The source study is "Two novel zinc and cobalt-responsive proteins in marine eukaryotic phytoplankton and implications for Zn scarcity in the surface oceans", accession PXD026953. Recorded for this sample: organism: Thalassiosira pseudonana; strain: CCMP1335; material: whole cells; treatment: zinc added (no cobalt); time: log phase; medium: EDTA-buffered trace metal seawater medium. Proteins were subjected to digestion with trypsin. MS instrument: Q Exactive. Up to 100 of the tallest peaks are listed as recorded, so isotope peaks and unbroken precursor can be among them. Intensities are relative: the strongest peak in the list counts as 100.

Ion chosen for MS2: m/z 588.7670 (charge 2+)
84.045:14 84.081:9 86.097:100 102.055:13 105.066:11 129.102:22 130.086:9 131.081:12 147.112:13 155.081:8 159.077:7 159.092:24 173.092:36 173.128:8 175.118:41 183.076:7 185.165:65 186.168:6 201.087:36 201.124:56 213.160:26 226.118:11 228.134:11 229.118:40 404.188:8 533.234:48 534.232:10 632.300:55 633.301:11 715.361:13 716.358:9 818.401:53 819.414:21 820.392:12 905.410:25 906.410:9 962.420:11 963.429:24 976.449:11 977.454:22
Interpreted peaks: 632.300 is y5, 533.234 is y4, 175.118 is y1, 173.092 is a2, 201.087 is b2, 905.410 is y7, 159.092 is immonium W, 84.045 is immonium E-H2O, 102.055 is a1, 976.449 is y8, 633.301 is y5 iso1, 906.410 is y7 iso1, 404.188 is y3, 183.076 is b2-H2O
Possible sequences:
* EAASWVENDR | 99%
PTMs: none
Monoisotopic mass: 1175.5207 Da
Precursor error: -1.1 ppm
Source protein: N-acetyl-gamma-glutamyl-phosphate reductase, urea cycle (AGPR, B8BUF7)
Position in protein: 104-113
Measured neutral mass: 1175.519 Da
Order taken from the database: E1-A2, S4-W5, N8-D9